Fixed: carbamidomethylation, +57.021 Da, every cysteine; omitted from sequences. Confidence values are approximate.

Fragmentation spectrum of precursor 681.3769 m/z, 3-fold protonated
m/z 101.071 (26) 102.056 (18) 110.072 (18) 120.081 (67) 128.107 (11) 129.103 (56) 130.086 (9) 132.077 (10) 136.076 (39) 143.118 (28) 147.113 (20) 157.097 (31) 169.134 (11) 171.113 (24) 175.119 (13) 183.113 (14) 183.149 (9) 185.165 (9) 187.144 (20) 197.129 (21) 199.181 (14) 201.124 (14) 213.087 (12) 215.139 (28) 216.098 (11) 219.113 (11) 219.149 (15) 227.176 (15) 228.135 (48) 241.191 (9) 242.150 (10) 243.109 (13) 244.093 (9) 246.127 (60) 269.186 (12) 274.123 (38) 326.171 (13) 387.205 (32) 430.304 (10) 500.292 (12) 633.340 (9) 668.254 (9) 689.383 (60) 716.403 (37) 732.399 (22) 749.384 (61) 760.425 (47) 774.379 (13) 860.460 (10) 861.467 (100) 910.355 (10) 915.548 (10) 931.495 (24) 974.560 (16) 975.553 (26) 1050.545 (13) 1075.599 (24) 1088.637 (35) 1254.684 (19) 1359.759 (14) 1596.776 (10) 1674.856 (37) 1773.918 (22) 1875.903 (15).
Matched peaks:
y1 +K 147.113
y3++ +LI 187.144
y4 +G 430.304
y7 +GSD 689.383
y8 +A 760.425
y9 +T 861.467
y10 +I 974.560
y11 +T 1075.599
b2 +GV 157.097
b3 +A 228.135
y1-NH3 130.086
a2 129.103
internal-AGS 216.098
Q immonium 101.071
Matches:
  GVAVDGLNQLTITAGSDGLIK (99%)
Modifications: none
Elemental formula: C88H152N24O31
Precursor mass error: +1.6 ppm
Matched intensity: 32%
Cleavages seen: 10 of 20
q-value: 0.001
Stretches of unproven order: G1-V2, V4-L10, G15-D17

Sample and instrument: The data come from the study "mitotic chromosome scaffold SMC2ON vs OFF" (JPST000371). The sample was sourced from Gallus gallus. Enzyme: trypsin. Instrument of acquisition: LTQ Orbitrap Velos.